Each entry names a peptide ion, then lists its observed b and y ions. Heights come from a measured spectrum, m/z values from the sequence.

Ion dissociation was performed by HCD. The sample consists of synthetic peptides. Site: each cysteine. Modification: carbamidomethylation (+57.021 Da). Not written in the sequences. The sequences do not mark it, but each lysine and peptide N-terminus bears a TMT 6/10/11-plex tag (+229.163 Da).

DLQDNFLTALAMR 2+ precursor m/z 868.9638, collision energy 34
175.119 60 y1
306.159 10 y2
345.197 100 b1
377.197 11 y3
458.281 37 b2
490.281 11 y4
561.318 14 y5
586.340 32 b3
662.365 15 y6
701.367 89 b4
775.449 15 y7
815.410 30 b5
922.518 11 y8
962.478 35 b6
1036.561 64 y9
1075.562 13 b7
1151.588 17 y10
1176.610 9 b8
1247.647 11 b9
1279.646 18 y11
1360.731 6 b10
1392.730 25 y12
1431.768 8 b11

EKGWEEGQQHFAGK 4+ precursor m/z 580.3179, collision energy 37
326.205 1 y4++
358.739 3 b2++
359.213 3 b1
376.276 8 y1
387.250 3 b3++
394.734 15 y5++
433.297 45 y2
480.289 10 b4++
504.334 100 y3
544.811 26 b5++
551.304 6 y8++
556.623 17 b10+++
605.646 6 b11+++
609.332 30 b6++
615.825 1 y9++
629.325 4 b12+++
637.843 26 b7++
651.403 70 y4
654.020 1 y13+++
701.872 62 b8++
765.901 75 b9++
788.462 10 y5
834.431 4 b10++
1088.614 1 b5
1217.657 1 b6
1274.678 2 b7
1402.737 3 b8

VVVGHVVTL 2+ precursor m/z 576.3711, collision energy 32
233.150 5 y2
332.218 1 y3
361.232 100 b5++
410.766 56 b6++
428.307 1 b2
460.300 20 b7++
510.824 6 b8++
527.375 2 b3
584.397 14 b4
721.456 12 b5
820.524 3 b6

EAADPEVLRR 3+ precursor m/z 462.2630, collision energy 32
175.119 7 y1
272.190 6 y4++
331.220 1 y2
359.213 4 b1
385.238 100 y6++
430.250 5 b2
444.304 1 y3
501.287 6 b3
513.788 1 y9++
543.373 3 y4
605.835 2 b9++
616.314 65 b4
672.415 2 y5
769.468 2 y6
842.409 3 b6

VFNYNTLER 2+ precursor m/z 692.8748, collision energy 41
175.119 100 y1
304.162 10 y2
329.239 56 b1
417.246 11 y3
476.307 32 b2
518.293 9 y4
590.350 84 b3
632.336 7 y5
753.413 35 b4
795.400 10 y6
867.456 31 b5
909.442 10 y7
968.504 9 b6
1056.511 20 y8

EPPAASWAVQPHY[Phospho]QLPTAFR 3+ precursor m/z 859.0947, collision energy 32
175.119 15 y1
322.187 6 y2
359.213 49 b1
393.224 6 y3
456.266 4 b2
494.272 3 y4
591.325 38 y5
606.782 26 y9++
624.355 9 b4
655.308 100 y10++
695.393 17 b5
704.409 9 y6
750.893 7 b12++
768.872 7 y12++
782.425 37 b6
804.390 5 y13++
832.468 31 y7
872.408 8 b13++
936.438 9 b14++
968.504 12 b7
992.980 9 b15++
1039.541 23 b8
1075.497 17 y8
1109.036 17 y19++
1138.609 24 b9
1212.556 9 y9
1266.668 21 b10
1309.609 46 y10
1536.736 3 y12